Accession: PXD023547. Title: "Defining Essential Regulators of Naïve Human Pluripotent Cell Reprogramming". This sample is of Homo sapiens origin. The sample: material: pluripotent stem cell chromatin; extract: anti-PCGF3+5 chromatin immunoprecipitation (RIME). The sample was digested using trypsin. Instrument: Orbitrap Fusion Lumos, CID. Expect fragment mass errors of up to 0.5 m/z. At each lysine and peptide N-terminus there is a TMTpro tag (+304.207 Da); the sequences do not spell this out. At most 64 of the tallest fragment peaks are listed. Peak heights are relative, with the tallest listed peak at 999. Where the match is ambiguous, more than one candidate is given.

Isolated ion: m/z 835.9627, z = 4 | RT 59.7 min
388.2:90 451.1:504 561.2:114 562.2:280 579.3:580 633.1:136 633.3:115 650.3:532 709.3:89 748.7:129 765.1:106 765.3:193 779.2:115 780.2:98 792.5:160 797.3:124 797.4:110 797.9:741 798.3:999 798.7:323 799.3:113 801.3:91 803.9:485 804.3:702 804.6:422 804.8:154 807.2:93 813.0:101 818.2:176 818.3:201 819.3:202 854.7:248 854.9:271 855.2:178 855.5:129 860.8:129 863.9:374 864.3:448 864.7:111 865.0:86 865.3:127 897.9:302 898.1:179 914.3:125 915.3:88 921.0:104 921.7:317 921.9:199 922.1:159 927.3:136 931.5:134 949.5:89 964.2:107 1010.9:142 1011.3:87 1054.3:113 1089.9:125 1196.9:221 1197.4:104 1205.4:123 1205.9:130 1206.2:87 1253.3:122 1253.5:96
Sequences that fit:
  NGFIQSLKDDPS(-18.01)QSANVLGEAQK [outside chance]
  NGFIQS(-18.01)LKDDPSQSANVLGEAQK [outside chance]
  NGFIQSLKD(-18.01)DPSQSANVLGEAQK [outside chance]
  NGFIQSLKDDPSQS(-18.01)ANVLGEAQK [outside chance]
The doubt is over which residue is modified.
Assignments, taking the likeliest candidate: 451.1 y1; 579.3 y2; 650.3 y3; 779.2 y4; 949.5 y6; 864.3 b5; 863.9 b10^2; 1010.9 b13^2; 1089.9 b15^2; 1253.3 b18^2; 561.2 y2-H2O; 562.2 y2-NH3; 818.3 y5-H2O; 819.3 y5-NH3; 931.5 y6-H2O